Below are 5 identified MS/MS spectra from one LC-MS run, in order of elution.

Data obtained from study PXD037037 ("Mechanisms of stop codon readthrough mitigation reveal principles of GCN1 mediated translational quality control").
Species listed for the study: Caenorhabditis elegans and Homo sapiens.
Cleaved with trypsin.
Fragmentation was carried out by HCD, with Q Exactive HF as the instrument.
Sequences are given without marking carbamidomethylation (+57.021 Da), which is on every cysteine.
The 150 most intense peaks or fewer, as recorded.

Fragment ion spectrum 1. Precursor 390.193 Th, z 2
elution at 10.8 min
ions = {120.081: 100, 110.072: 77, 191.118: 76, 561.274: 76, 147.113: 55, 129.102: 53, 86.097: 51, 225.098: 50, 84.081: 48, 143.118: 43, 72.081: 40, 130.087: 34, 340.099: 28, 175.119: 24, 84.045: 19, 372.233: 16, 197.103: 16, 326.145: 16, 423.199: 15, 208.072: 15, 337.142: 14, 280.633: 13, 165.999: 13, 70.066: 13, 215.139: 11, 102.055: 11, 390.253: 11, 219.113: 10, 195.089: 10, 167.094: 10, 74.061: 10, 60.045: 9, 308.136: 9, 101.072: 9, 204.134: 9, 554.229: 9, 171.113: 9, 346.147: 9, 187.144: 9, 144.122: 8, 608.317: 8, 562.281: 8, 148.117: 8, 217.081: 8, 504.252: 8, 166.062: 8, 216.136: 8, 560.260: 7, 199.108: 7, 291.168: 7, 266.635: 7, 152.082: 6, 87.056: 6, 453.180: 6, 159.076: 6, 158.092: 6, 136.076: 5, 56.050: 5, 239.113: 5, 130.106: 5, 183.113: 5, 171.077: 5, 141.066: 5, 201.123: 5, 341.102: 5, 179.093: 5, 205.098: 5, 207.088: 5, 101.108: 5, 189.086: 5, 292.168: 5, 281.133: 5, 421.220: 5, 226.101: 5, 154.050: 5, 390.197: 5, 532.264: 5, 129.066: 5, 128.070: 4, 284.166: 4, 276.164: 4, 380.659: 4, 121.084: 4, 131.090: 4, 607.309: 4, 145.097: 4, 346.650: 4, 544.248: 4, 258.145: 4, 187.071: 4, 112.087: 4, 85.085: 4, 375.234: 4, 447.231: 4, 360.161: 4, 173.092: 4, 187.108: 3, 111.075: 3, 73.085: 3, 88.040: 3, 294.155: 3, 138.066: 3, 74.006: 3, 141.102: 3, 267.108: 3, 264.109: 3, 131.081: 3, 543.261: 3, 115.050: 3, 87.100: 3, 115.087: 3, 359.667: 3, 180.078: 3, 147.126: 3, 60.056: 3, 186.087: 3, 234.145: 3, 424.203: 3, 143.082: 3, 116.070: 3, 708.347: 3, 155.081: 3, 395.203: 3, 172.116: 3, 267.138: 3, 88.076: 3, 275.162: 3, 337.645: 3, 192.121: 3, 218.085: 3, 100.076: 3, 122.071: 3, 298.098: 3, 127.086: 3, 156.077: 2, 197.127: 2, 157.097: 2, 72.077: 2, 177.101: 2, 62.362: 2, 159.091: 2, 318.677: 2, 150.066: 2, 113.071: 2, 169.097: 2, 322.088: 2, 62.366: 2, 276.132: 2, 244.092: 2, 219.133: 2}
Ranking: {"AFGGSGQR": "probable, 90%"}
Elemental formula: C32H50N12O11
Theoretical neutral mass: 778.3722 Da
Matched intensity: 25%
Organism: Caenorhabditis elegans
Neutral mass: 778.371 Da
Peak annotations:
  60.045 S immonium
  84.045 Q-NH3 immonium
  101.072 Q immonium
  112.087 R-NH3 immonium
  120.081 F immonium
  121.084 F immonium M+1
  158.092 y1-NH3
  175.119 y1
  191.118 a2
  192.121 a2 M+1
  219.113 b2
  276.132 b3
  447.231 y4
  504.252 y5
  543.261 y6-H2O
  544.248 y6-NH3
  561.274 y6
  562.281 y6 M+1
  708.347 y7

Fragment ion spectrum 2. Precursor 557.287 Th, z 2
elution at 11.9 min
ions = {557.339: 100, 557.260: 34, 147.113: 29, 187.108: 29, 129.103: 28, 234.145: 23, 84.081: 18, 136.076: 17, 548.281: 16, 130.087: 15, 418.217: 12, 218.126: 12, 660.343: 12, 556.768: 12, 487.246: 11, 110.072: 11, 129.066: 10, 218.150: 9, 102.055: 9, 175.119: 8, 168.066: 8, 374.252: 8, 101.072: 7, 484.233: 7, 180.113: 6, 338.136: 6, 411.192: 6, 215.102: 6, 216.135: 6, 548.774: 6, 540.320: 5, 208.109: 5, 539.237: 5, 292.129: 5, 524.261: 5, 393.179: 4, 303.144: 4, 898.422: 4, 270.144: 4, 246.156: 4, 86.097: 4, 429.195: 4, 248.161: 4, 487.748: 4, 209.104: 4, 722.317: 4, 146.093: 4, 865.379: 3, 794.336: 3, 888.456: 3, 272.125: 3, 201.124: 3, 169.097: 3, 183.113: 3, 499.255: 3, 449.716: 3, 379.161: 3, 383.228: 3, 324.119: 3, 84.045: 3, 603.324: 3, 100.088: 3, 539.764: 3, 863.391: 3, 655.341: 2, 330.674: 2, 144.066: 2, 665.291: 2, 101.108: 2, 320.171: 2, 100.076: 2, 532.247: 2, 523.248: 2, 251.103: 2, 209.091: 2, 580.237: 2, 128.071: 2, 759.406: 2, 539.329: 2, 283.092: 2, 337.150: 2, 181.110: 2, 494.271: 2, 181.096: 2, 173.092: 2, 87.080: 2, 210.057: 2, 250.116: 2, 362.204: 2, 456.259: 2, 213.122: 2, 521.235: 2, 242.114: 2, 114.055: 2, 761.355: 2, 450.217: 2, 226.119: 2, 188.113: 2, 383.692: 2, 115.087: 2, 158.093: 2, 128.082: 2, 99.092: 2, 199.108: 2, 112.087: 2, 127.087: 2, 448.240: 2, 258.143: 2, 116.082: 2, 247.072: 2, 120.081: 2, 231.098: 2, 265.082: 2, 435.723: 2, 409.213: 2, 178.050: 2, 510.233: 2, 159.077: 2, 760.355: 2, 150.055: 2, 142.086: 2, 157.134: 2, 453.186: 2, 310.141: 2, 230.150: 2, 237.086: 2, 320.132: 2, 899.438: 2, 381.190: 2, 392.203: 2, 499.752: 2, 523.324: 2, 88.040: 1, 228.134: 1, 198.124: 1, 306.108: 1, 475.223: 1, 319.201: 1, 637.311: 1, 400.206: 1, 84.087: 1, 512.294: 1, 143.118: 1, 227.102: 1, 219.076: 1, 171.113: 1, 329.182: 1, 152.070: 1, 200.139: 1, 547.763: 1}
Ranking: {"QPEVGGGDARK": "secure, 99%"}
Elemental formula: C45H76N16O17
Theoretical neutral mass: 1112.5574 Da
Matched intensity: 27%
Organism: Caenorhabditis elegans
Neutral mass: 1112.559 Da
Peak annotations:
  84.045 E-H2O immonium
  84.081 K-NH3 immonium
  88.040 D immonium
  101.072 a1
  101.108 K immonium
  102.055 E immonium
  112.087 R-NH3 immonium
  129.103 y1-H2O
  130.087 y1-NH3
  147.113 y1
  198.124 a2
  208.109 b2-H2O
  209.091 b2-NH3
  226.119 b2
  330.674 y7^2
  337.150 b3-H2O
  338.136 b3-NH3
  374.252 y3
  435.723 y9-H2O^2
  475.223 b10-H2O^2
  484.233 b10^2
  548.281 prec-H2O^2
  548.774 prec-NH3^2
  603.324 y6
  660.343 y7
  722.317 b8-H2O
  759.406 y8
  794.336 b9-NH3
  888.456 y9

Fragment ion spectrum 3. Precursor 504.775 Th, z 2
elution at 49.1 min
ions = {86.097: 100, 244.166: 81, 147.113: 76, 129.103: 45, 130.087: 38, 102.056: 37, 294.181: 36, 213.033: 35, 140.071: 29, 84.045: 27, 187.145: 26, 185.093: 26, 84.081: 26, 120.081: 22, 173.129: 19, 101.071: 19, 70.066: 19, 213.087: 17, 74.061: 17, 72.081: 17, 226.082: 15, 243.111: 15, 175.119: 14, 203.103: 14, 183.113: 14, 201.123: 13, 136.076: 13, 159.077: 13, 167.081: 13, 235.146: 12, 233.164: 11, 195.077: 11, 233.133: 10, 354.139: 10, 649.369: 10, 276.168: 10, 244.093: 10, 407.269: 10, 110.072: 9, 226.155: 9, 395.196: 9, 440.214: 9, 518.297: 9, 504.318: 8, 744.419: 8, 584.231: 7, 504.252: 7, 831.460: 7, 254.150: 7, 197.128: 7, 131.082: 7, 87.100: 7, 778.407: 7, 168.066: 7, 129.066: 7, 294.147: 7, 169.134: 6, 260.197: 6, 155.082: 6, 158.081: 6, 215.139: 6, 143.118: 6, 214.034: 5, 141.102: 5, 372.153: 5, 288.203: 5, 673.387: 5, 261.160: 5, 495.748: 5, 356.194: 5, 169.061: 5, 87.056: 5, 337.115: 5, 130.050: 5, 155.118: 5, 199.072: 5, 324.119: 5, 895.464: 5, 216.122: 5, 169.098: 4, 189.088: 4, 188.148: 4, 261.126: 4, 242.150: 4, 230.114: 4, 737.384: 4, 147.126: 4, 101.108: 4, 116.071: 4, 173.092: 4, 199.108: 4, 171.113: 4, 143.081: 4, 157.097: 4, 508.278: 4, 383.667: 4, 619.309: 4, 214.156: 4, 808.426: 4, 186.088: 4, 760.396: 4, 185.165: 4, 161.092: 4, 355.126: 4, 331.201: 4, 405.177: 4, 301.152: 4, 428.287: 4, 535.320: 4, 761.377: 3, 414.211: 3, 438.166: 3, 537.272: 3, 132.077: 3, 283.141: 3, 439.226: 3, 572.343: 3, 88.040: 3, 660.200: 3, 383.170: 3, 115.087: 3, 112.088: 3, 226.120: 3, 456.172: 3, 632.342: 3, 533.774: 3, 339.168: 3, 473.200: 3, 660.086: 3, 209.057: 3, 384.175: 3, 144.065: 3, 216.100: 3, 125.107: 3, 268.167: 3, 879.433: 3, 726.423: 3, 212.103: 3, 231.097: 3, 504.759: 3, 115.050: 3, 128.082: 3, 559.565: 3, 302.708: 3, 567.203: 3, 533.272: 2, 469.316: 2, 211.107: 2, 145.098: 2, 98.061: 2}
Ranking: {"LSATQLTM[Oxidation]K": "secure, 99%"}
Elemental formula: C42H77N11O15S
Theoretical neutral mass: 1007.5321 Da
Matched intensity: 39%
Organism: Caenorhabditis elegans
Neutral mass: 1007.535 Da
Peak annotations:
  74.061 T immonium
  84.045 Q-NH3 immonium
  84.081 K-NH3 immonium
  86.097 L/I immonium
  87.100 L/I immonium M+1
  101.071 Q immonium
  101.108 K immonium
  129.103 y1-H2O
  130.087 y1-NH3
  147.113 y1
  173.129 a2
  183.113 b2-H2O
  201.123 b2
  244.166 a3
  254.150 b3-H2O
  283.141 int ATQ-H2O
  294.147 y2
  301.152 int ATQ
  395.196 y3
  439.226 y8-H2O^2
  508.278 y4
  572.343 y5-CH4SO
  619.309 y5-NH3
  673.387 y6-CH4SO
  737.384 y6
  808.426 y7
  831.460 y8-CH4SO
  895.464 y8

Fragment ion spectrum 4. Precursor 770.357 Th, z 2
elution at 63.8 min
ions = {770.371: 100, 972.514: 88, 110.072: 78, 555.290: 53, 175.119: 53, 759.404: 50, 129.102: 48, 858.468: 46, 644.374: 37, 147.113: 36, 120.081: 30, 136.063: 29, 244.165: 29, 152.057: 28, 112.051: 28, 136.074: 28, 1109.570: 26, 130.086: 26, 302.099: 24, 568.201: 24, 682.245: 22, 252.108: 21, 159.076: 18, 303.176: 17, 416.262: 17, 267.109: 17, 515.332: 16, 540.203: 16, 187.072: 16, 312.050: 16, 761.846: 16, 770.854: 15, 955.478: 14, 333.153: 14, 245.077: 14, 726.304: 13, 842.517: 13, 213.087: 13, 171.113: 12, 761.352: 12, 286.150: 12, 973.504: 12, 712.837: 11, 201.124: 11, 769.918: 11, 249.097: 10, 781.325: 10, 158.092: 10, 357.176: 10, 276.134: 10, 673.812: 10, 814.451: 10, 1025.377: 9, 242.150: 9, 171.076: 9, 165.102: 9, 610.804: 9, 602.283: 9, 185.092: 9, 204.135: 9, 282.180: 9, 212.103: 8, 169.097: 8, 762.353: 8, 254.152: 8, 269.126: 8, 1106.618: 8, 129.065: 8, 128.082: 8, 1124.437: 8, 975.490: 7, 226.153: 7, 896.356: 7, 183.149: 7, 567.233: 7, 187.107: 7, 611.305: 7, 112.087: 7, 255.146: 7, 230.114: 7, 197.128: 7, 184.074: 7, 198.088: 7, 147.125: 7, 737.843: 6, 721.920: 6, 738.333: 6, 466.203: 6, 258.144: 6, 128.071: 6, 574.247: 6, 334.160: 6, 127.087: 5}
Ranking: {"DADEHNVDEVLQR": "secure, 99%"}
Elemental formula: C62H98N20O26
Theoretical neutral mass: 1538.6961 Da
Matched intensity: 49%
Organism: Caenorhabditis elegans
Neutral mass: 1538.699 Da
Peak annotations:
  110.072 H immonium
  112.087 R-NH3 immonium
  158.092 y1-NH3
  159.076 a2
  175.119 y1
  187.072 b2
  242.150 int LQ
  245.077 int DE
  249.097 int EH-H2O
  252.108 int HN
  267.109 int EH
  286.150 y2-NH3
  302.099 b3
  303.176 y2
  416.262 y3
  466.203 int HNVD
  515.332 y4
  540.203 a5
  555.290 y9^2
  568.201 b5
  610.804 y10-H2O^2
  611.305 y10-H2O^2 M+1
  644.374 y5
  682.245 b6
  712.837 y12^2
  759.404 y6
  761.352 prec-H2O^2
  761.846 prec-NH3^2
  762.353 prec-NH3^2 M+1
  858.468 y7
  955.478 y8-NH3
  972.514 y8
  1025.377 b9
  1109.570 y9

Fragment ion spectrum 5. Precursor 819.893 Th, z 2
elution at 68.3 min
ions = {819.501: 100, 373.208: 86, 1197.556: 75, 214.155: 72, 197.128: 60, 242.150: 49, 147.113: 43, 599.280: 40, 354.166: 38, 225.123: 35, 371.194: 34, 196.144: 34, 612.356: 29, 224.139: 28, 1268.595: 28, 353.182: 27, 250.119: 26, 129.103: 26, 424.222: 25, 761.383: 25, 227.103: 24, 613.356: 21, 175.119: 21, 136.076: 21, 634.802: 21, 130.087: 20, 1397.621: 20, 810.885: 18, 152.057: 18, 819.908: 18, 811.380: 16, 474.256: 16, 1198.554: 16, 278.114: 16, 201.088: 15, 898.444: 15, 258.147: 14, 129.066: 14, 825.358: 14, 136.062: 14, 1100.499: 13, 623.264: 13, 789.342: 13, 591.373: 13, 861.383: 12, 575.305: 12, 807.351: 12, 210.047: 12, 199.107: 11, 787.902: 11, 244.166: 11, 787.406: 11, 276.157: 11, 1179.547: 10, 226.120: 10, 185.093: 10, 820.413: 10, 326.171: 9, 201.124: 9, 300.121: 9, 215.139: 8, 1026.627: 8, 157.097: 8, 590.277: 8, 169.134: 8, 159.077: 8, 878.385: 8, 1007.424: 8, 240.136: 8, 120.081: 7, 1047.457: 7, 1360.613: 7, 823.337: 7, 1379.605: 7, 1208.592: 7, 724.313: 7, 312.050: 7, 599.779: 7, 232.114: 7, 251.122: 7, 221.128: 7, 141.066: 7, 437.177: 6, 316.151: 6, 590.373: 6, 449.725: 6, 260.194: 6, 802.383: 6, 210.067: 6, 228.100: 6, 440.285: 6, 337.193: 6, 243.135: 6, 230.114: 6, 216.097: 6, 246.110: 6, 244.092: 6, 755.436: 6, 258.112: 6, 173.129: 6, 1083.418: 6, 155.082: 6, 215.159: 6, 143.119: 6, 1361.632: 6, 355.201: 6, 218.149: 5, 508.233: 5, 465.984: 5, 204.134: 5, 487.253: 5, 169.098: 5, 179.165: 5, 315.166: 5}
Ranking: {"QLEAPSDHWTTPEK": "secure, 99%"}
Elemental formula: C72H107N19O25
Theoretical neutral mass: 1637.7686 Da
Matched intensity: 56%
Organism: Caenorhabditis elegans
Neutral mass: 1637.771 Da
Peak annotations:
  129.103 y1-H2O
  130.087 y1-NH3
  147.113 y1
  157.097 int PS-CO
  169.098 int AP
  185.093 int PS
  199.107 int TP
  201.088 int EA
  214.155 a2
  215.139 int LE-CO
  215.159 a2 M+1
  224.139 b2-H2O
  225.123 b2-NH3
  227.103 int PE
  242.150 b2
  243.135 int LE
  258.147 y2-H2O
  276.157 y2
  300.121 int PSD
  353.182 b3-H2O
  354.166 b3-NH3
  355.201 y3-H2O
  371.194 b3
  373.208 y3
  424.222 b4-H2O
  437.177 int PSDH
  449.725 y7^2
  474.256 y4
  575.305 y5
  590.277 y10-H2O^2
  599.280 y10^2
  599.779 y10^2 M+1
  634.802 y11^2
  724.313 b7-NH3
  761.383 y6
  810.885 prec-H2O^2
  811.380 prec-H2O^2 M+1
  861.383 b8-NH3
  898.444 y7
  1047.457 b9-NH3
  1100.499 y9
  1179.547 y10-H2O
  1197.556 y10
  1198.554 y10 M+1
  1268.595 y11
  1379.605 y12-H2O
  1397.621 y12